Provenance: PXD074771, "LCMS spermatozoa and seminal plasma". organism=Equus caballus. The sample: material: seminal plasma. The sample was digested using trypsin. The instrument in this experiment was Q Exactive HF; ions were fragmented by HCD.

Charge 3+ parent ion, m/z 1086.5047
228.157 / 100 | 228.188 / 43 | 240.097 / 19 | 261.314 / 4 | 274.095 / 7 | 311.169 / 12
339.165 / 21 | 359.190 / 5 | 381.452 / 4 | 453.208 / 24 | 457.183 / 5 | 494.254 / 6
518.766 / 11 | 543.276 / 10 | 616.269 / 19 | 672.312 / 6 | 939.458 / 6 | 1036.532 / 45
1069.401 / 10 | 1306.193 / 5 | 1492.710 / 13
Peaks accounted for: b2 240.097 | a3 311.169 | b3 339.165 | y3 359.190 | b4 453.208 | int(PNNM) 457.183 | y10++ 518.766 | y5 543.276 | b5 616.269 | y6 672.312 | y10 1036.532 | y14 1492.710
Likeliest peptide: [+27.9949]-NPVNYFAEVEQLAFDPNNMPPGIEPSPDK
Certainty: low, 40%
Runners-up: nothing close
Precursor neutral mass: 3256.492 Da